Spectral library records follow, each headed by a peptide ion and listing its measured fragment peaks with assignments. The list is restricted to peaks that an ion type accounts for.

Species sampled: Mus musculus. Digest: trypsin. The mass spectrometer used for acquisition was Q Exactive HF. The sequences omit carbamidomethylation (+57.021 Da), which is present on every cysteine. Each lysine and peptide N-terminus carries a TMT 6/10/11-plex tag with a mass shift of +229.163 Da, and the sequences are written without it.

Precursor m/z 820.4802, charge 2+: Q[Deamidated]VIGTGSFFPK
120.081/221 immonium F
159.077/18 GT internal
230.171/1000 whole tag
331.218/255 a1
359.213/806 b1
376.276/262 y1
430.287/228 a2
458.282/578 b2
473.329/947 y2
543.371/82 a3
571.366/231 b3
620.399/122 y3
628.388/137 b4
701.442/44 a5
729.435/64 b5
767.468/34 y4
786.458/81 b6
845.494/63 a7
854.499/27 y5
855.481/69 b7-H2O
873.490/152 b7
911.524/30 y6
992.564/80 a8
1002.552/40 b8-H2O
1020.561/75 b8
1069.587/49 y8
1139.633/41 a9
1167.625/37 b9
1182.668/17 y9
1183.675/23 y9 13C
1281.738/17 y10
Estimated confidence: 99%

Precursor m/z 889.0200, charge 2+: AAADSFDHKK
230.171/1000 whole tag
273.213/198 a1
301.208/299 b1
344.250/108 a2
372.245/242 b2
376.276/259 y1
443.282/132 b3
495.325/68 HK internal
558.309/498 b4
610.363/113 y6^2+
645.343/94 b5
733.535/299 y2
764.414/40 a6
792.412/41 b6
870.594/581 y3
880.011/57 precursor-H2O^2+
907.438/480 b7
985.626/68 y4
1016.502/43 a8
1044.491/84 b8
1219.724/186 y6
1334.750/53 y7
1401.758/41 b9
1405.788/53 y8
1476.819/50 y9
Estimated confidence: 99%

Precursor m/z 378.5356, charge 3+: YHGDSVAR
110.072/1000 immonium H
112.087/49 immonium R-NH3
136.076/46 immonium Y
143.118/11 VA-CO internal
158.093/102 y1-NH3
159.113/62 SV-CO internal
167.093/15 HG-CO internal
171.113/11 VA internal
173.056/18 GD internal
175.119/250 y1
187.108/49 SV internal
195.088/15 HG internal
203.067/18 DS internal
229.130/120 y2-NH3
230.171/496 whole tag
242.077/24 GDS-H2O internal
246.156/105 y2
260.088/41 GDS internal
265.650/148 b2^2+
294.161/30 b3^2+
328.199/13 y3-NH3
345.225/91 y3
351.675/71 b4^2+
365.239/261 a1
371.186/11 y7^2+
386.185/31 b5-H2O^2+
393.234/378 b1
395.191/19 b5^2+
432.257/211 y4
502.297/19 a2
530.294/21 b2
547.284/53 y5
586.294/16 y6-H2O
604.306/108 y6
702.343/18 b4
Estimated confidence: 99%

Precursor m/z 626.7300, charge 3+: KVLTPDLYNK
136.076/152 immonium Y
185.092/40 PD-CO internal
213.087/205 PD internal
230.170/1000 whole tag
294.218/247 b1^2+
326.170/73 PDL internal
343.752/355 b2^2+
376.276/268 y1
400.295/392 b3^2+
441.813/49 b4-H2O^2+
450.818/209 b4^2+
473.294/65 y2-NH3
490.319/364 y2
556.859/489 b6^2+
559.433/58 a1
587.429/255 b1
613.398/44 b7^2+
653.383/263 y3
658.502/59 a2
686.497/117 b2
766.466/223 y4
799.582/114 b3
872.634/48 a4
881.494/90 y5
900.627/86 b4
978.546/225 y6
1079.596/37 y7
1112.711/110 b6
1192.674/33 y8
Estimated confidence: 99%

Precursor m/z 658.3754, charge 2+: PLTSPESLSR
102.056/120 immonium E
112.087/130 immonium R-NH3
158.093/177 y1-NH3
175.119/750 y1
230.170/1000 whole tag
245.125/91 y2-NH3
262.151/155 y2
314.134/53 SPE internal
412.314/55 a2
440.308/74 b2
462.269/117 y4
541.357/58 b3
610.374/56 b4-H2O
628.387/158 b4
688.363/72 y6
775.391/56 y7
854.481/76 b6
876.444/70 y8
941.512/128 b7
Estimated confidence: 99%